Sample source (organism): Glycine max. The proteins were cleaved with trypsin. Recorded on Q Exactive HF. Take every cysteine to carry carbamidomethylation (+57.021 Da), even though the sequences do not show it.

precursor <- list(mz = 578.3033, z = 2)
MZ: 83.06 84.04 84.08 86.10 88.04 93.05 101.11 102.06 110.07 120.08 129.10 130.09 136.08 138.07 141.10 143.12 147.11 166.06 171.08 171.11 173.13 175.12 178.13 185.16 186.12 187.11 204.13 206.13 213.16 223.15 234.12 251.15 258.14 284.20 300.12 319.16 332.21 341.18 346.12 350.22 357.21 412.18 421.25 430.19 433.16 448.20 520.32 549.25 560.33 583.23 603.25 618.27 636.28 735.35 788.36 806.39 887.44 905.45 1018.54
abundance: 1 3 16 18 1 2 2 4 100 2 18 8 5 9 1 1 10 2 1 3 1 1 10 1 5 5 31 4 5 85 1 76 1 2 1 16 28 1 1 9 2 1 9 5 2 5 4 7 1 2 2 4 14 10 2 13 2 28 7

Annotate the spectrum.
y_1 +K at 147.11, y_2 +G at 204.13, y_3 +D at 319.16, y_4 +E at 448.20, y_5 +T at 549.25, y_6 +S at 636.28, y_7 +V at 735.35, y_8 +A at 806.39, y_9 +V at 905.45, y_10 +L at 1018.54, b_2 +HL at 251.15, b_3 +V at 350.22, b_4 +A at 421.25, b_5 +V at 520.32, y_1-H2O at 129.10, y_1-NH3 at 130.09, y_2-H2O at 186.12, y_2-NH3 at 187.11, y_4-H2O at 430.19, y_6-H2O at 618.27, b_3-H2O at 332.21, a_2 at 223.15, VA-CO internal at 143.12, VA internal at 171.11, LV-CO internal at 185.16, LV internal at 213.16, AVS internal at 258.14, LVA internal at 284.20, TED internal at 346.12, VAVS internal at 357.21, STED internal at 433.16, imm(E-H2O) at 84.04, imm(K-NH3) at 84.08, imm(L/I) at 86.10, imm(D) at 88.04, imm(K) at 101.11, imm(E) at 102.06, imm(H) at 110.07

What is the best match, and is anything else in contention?
HLVAVSTEDGK
Match confidence: 99%
Other possibilities: nothing close

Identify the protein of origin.
Uncharacterized protein (LOC100810759, C6TM07), residues 132 to 142; number of other genes with the same peptide: 3.

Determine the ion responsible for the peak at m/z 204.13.
For m/z 204.13, the assignment is y_2: the last 2 residues (GK), charge 1+.

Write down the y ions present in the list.
y1, y2, y3, y4, y5, y6, y7, y8, y9 and y10.